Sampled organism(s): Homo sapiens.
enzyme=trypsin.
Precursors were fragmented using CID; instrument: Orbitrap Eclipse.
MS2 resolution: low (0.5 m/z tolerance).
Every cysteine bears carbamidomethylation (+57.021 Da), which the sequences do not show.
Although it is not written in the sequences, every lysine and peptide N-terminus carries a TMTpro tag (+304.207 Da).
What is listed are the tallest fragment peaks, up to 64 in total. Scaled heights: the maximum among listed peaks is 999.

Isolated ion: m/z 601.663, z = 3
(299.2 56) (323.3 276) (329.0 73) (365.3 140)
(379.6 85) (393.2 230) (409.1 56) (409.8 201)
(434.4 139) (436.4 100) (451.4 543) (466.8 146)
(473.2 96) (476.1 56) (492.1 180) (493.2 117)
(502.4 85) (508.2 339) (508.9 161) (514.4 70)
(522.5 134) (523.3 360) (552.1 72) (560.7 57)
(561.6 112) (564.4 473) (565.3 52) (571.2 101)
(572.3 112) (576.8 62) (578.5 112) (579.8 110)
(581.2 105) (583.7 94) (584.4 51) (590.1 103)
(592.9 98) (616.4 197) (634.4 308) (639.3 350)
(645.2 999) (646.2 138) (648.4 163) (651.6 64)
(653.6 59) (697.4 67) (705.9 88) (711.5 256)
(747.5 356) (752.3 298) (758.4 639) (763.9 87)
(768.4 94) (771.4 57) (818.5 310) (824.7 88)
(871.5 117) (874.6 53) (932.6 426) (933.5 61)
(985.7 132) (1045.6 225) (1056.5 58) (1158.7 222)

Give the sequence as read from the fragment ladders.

The precursor ion at m/z 601.663 carries charge 3+, so its neutral mass is 1801.967 Da.

y ions in order from the C-terminus, measured from water plus a proton (19.018):
y? 393.2: +374.2 = a stretch that the mass alone does not identify
y? 508.2: +115.0 = D
y? 645.2: +137.0 = H
y? 758.4: +113.2 = L/I
y? 871.5: +113.1 = L/I
y? 1056.5: +185.0 = maybe A + N, or G + Q; order not shown
From the last y ion up to MH+: 746.5 = a stretch that the mass alone does not identify

b series, N-terminal residue first, counted from a proton (1.007):
b1 434.4: +433.4 = E with the terminal +304.21
b3 634.4: +200.0 = maybe A + E, or L/I + S, or T + V; order not shown
b4 747.5: +113.1 = L/I
b5 818.5: +71.0 = A
b6 932.6: +114.1 = N
b7 1045.6: +113.0 = L/I
b8 1158.7: +113.1 = L/I

Putting the steps together: E[200.0 Da]LANLLHD[374.2 Da]. This is not a full sequence. Leu and Ile weigh the same, so both are written L.

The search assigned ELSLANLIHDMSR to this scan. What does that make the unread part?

LS accounts for the 200.0 gap (calc. 200.116).
MSR accounts for the 374.2 gap (calc. 374.174).
The whole peptide comes to 1801.968 Da, against 1801.967 measured.

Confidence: 99%
Fragment matches: 645.2 = y(5) | 758.4 = y(6) | 932.6 = b(6) | 523.3 = b(7)++ | 747.5 = b(4) | 508.2 = y(4) | 818.5 = b(5) | 634.4 = b(3) | 323.3 = y(5)++ or y(8)-H2O+++ | 393.2 = y(3) | 1045.6 = b(7) | 1158.7 = b(8) | 616.4 = b(3)-H2O | 648.4 = b(9)++ | 466.8 = b(6)++ | 434.4 = b(1) | 646.2 = y(5) isotope | 871.5 = y(7) | 436.4 = y(7)++ | 705.9 = b(10)++ | 379.6 = y(6)++ | 514.4 = b(7)-H2O++ | 933.5 = b(6) isotope | 1056.5 = y(9) | 771.4 = b(11)++